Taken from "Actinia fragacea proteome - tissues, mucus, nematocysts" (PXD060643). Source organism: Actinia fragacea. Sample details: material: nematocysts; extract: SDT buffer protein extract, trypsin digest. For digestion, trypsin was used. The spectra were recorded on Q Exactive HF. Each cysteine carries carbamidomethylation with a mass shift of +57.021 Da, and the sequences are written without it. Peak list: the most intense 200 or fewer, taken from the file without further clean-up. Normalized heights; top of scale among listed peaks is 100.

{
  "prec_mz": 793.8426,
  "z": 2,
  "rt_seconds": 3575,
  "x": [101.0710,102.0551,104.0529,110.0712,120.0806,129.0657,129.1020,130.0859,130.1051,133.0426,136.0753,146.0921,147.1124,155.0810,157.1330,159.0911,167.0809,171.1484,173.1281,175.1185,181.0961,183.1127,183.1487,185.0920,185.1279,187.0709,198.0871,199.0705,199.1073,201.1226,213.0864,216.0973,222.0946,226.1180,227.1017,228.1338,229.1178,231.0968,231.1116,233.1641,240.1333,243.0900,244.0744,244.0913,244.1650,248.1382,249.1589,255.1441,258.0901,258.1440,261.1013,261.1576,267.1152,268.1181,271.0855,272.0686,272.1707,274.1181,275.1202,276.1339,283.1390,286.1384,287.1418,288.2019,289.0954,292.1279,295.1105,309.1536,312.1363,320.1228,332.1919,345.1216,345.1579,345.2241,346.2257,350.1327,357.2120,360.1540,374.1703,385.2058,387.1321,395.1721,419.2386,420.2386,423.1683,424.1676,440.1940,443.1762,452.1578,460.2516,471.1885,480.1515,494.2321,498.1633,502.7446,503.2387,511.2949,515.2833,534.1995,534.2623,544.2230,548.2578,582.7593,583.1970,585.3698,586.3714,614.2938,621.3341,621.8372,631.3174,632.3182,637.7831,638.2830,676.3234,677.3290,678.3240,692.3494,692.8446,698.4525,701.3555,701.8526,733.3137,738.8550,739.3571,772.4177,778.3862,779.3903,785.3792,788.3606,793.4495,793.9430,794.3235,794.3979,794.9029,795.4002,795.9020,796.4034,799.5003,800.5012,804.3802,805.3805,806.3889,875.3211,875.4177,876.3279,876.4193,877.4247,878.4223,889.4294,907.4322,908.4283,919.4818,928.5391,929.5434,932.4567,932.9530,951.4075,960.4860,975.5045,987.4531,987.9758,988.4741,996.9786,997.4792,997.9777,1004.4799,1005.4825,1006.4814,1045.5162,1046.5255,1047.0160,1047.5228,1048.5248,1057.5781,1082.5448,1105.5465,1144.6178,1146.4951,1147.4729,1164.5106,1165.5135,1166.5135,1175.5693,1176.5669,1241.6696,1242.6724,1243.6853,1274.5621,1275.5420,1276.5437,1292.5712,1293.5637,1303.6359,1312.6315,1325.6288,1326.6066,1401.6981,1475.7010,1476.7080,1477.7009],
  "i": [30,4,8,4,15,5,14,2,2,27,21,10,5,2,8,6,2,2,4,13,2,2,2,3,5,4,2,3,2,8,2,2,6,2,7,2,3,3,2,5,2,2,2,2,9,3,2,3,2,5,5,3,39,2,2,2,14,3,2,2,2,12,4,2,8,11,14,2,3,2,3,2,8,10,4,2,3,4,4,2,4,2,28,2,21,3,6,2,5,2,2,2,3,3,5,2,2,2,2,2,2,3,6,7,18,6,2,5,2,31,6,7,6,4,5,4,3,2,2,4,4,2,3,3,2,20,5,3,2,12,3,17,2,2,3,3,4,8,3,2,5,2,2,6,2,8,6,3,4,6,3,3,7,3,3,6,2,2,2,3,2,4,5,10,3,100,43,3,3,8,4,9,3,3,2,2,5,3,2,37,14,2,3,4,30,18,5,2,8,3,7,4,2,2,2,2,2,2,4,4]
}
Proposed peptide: MYQCPEFPDFPR (very high)
Modifications: only the fixed ones
Precursor mass error: +0.8 ppm
Explained intensity: 52%
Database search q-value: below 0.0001
Peak labels: 175.12 = y1; 272.17 = y2; 419.24 = y3; 534.26 = y4; 631.32 = y5; 778.39 = y6; 907.43 = y7; 1004.48 = y8; 502.74 = y8++; 1164.51 = y9; 582.76 = y9++; 1292.57 = y10; 295.11 = b2; 423.17 = b3; 583.20 = b4; 255.14 = y2-NH3; 614.29 = y5-NH3; 987.45 = y8-NH3; 494.23 = y8-NH3++; 1146.50 = y9-H2O; 1274.56 = y10-H2O; 1275.54 = y10-NH3; 637.78 = y10-H2O++; 267.12 = a2; 395.17 = a3; 185.09 = PD-CO internal; 199.11 = PE-CO internal; 213.09 = PD internal; 227.10 = PE internal; 258.09 = CP internal; 261.10 = QC-CO internal; 289.10 = QC internal; 292.13 = YQ internal; 360.15 = FPD internal; 374.17 = PEF internal; 387.13 = CPE internal; 452.16 = YQC internal; 534.20 = CPEF internal; 733.31 = PEFPDF internal; 101.07 = Q immonium; 102.06 = E immonium; 104.05 = M immonium; 120.08 = F immonium; 133.04 = C(cam) immonium; 136.08 = Y immonium; 268.12 = a2 M+1; 420.24 = y3 M+1; 424.17 = b3 M+1; 632.32 = y5 M+1; 638.28 = y10-H2O++ M+1; 779.39 = y6 M+1; 908.43 = y7 M+1; 1005.48 = y8 M+1; 1006.48 = y8 M+2; 1165.51 = y9 M+1; 1166.51 = y9 M+2; 1276.54 = y10-NH3 M+1; 1293.56 = y10 M+1